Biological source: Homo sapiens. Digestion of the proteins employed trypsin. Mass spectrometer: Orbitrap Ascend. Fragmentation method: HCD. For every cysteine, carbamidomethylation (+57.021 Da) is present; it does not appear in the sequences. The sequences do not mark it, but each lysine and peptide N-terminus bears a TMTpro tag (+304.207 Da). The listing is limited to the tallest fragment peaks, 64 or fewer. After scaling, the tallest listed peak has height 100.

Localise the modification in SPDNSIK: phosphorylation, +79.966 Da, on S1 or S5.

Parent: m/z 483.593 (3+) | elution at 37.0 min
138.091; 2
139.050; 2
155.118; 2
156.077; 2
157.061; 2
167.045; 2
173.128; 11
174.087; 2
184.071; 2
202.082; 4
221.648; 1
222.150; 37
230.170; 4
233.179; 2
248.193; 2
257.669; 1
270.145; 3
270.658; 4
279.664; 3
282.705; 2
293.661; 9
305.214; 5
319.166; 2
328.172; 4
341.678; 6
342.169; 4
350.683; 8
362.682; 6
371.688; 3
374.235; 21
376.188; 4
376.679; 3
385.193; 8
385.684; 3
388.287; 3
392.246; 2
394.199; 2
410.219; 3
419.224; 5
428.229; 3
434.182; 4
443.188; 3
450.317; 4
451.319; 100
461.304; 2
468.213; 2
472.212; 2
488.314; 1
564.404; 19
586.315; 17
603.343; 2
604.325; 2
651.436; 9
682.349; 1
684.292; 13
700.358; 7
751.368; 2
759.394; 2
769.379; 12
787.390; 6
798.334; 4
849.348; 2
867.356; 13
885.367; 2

The modification is on S1: S[+79.9663]PDNSIK. Putting the modification on S1 matches y3 at 651.436, b3 at 684.292 and b4 at 798.334; putting it on S5 does not.

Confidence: near certain
Annotated peaks: 451.32 -> y1, 564.40 -> y2, 282.71 -> y2^2, 651.44 -> y3, 472.21 -> b1, 684.29 -> b3, 798.33 -> b4, 885.37 -> b5, 374.24 -> y4-H2O^2, 586.32 -> b3-H3PO4, 700.36 -> b4-H3PO4, 787.39 -> b5-H3PO4, 867.36 -> b5-H2O, 174.09 -> internal NS-CO, 184.07 -> internal NS-H2O, 202.08 -> internal NS, 305.21 -> cleaved tag